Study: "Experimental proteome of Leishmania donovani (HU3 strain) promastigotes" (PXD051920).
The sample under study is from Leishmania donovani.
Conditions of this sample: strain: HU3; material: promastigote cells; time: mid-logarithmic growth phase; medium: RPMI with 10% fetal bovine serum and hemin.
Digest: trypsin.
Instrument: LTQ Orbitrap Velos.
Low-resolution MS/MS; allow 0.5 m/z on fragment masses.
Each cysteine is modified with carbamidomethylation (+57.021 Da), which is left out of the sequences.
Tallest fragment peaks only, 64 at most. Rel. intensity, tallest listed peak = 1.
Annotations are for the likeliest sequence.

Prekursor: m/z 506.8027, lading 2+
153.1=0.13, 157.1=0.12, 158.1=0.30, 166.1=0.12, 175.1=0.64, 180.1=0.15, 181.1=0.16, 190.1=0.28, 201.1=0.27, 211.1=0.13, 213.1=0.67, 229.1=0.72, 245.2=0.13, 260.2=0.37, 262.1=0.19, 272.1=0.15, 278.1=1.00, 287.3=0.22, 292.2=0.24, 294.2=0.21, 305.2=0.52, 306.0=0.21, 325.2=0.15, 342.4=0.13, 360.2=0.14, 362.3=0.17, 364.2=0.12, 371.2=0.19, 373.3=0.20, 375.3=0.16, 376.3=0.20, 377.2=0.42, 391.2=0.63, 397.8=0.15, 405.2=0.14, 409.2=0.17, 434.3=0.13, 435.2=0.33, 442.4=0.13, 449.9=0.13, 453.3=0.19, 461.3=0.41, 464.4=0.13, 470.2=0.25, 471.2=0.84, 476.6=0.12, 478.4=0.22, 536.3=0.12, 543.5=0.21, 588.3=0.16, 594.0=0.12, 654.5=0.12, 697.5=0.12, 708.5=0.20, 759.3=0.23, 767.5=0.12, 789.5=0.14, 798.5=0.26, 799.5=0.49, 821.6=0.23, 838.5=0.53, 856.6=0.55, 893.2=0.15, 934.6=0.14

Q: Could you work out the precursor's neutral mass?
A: 1011.591 Da, from (m/z − 1.00728) × 2.

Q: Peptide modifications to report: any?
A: No modifications to list.

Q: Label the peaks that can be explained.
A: y1 +R = 175.1 | y5 = 543.5 | y7 +SE = 759.3 | y8 +P = 856.6 | b4 = 470.2 | b8 = 838.5 | y1-H2O = 157.1 | y1-NH3 = 158.1 | b4-NH3 = 453.3 | b7-NH3 = 708.5 | b6 or y6-H2O = 654.5

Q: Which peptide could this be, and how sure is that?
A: RPSELAAIR
Certainty: 95%

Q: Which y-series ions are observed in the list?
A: y1, y5, y7 and y8.

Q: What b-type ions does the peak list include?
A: b4 and b8.

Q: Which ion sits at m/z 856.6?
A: The peak at m/z 856.6 is the ion y8, which here means the last 8 residues (PSELAAIR), charge 1+.